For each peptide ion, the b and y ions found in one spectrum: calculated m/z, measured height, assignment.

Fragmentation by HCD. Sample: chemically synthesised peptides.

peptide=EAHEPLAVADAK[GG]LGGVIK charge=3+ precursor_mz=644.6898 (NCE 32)
147.113	27	y1
201.087	3	b2
260.197	21	y2
338.146	26	b3
374.685	7	b7^2+
414.769	11	y7^2+
416.287	8	y4
424.219	6	b8^2+
450.287	14	y8^2+
467.188	55	b4
473.308	63	y5
507.801	6	y9^2+
543.319	9	y10^2+
564.241	7	b5
586.392	77	y6
592.854	4	y11^2+
677.325	24	b6
733.440	11	y14^2+
748.362	100	b7
828.530	29	y7
847.431	45	b8
899.567	29	y8
918.468	11	b9
1014.594	54	y9
1033.495	13	b10
1085.631	54	y10
1104.532	13	b11
1184.700	8	y11

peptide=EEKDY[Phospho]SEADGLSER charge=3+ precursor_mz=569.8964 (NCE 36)
175.119	36	y1
304.162	9	y2
391.194	82	y3
504.278	21	y4
561.299	100	y5
676.326	70	y6
747.363	31	y7
832.276	3	b6
961.319	10	b7

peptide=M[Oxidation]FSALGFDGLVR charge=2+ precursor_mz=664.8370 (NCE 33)
175.119	20	y1
274.187	6	y2
295.111	100	b2
382.143	33	b3
387.271	2	y3
438.751	2	y8^2+
444.293	58	y4
453.180	12	b4
474.269	2	y9^2+
559.320	12	y5
566.264	2	b5
706.388	11	y6
763.410	76	y7
876.494	36	y8
947.531	31	y9
1034.563	53	y10
1181.631	7	y11

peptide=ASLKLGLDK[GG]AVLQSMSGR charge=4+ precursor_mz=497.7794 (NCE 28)
159.076	14	b2
175.119	6	y1
225.610	2	y4^2+
232.140	7	y2
269.126	3	y5^2+
319.172	56	y3
371.221	3	b10^3+
389.697	3	y7^2+
400.255	3	b4
450.213	32	y4
513.340	7	b5
520.809	5	b9^2+
537.245	100	y5
556.327	13	b10^2+
570.361	14	b6
572.986	3	y15^3+
595.819	4	y10^2+
605.333	5	b17^3+
605.861	20	b11^2+
610.680	3	y16^3+
639.691	5	y17^3+
662.403	14	b12^2+
665.304	30	y6
683.445	5	b7
726.433	4	b13^2+
769.949	4	b14^2+
778.388	14	y7
794.927	7	y14^2+
798.472	7	b8
877.456	13	y8
948.493	5	y9

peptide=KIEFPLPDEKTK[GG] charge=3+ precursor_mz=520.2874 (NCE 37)
131.081	1	y1^2+
242.186	2	b2
371.229	7	b3
416.214	29	y6^2+
490.298	28	y3
518.297	100	b4
615.350	18	b5
619.341	20	y4
728.434	8	b6
734.368	33	y5
831.421	80	y6
944.505	2	y7